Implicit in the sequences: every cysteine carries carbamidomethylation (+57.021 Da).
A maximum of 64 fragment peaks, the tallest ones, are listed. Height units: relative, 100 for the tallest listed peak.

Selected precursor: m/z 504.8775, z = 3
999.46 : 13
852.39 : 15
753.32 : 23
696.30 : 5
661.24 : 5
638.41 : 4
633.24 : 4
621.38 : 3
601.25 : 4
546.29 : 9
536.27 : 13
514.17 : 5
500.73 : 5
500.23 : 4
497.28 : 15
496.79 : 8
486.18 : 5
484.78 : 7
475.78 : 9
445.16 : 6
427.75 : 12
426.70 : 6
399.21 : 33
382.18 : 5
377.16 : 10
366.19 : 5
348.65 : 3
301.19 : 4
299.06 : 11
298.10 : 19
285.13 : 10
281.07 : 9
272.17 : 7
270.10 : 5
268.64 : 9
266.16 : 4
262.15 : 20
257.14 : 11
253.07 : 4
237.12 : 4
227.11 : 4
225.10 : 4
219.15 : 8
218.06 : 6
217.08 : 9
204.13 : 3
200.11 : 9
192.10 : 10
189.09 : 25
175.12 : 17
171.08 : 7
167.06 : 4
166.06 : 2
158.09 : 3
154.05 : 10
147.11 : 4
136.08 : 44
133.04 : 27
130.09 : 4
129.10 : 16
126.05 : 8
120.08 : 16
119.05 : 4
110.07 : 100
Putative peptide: SECHFVGCHHSR
Conf.: 99%
Chemical formula: C61H89N23O19S2; Bond coverage: 9 of 11; Protein match: Ly6/PLAUR domain-containing protein 6B (LYPD6B, Q8NI32); Taxon: Homo sapiens
Annotated peaks:
- 110.07: immonium H
- 120.08: immonium F
- 133.04: immonium C(cam)
- 158.09: y1-NH3
- 175.12: y1
- 189.09: a2
- 200.11: y3++
- 217.08: b2
- 218.06: internal GC
- 225.10: internal HS
- 257.14: internal HF-CO
- 262.15: y2
- 268.64: y4++
- 270.10: internal CH-CO
- 285.13: internal HF
- 298.10: internal CH
- 348.65: y5++
- 377.16: y6++
- 382.18: y3-NH3
- 399.21: y3
- 426.70: y7++
- 445.16: internal CHF
- 486.18: a4
- 500.23: y8++
- 500.73: y8++ M+1
- 514.17: b4
- 536.27: y4
- 633.24: a5
- 661.24: b5
- 696.30: y5
- 753.32: y6
- 852.39: y7
- 999.46: y8

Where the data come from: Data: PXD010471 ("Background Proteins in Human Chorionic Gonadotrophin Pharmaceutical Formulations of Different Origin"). The sample was prepared from Homo sapiens. Protease for the digest: trypsin. Instrument = Q Exactive; fragmentation = HCD.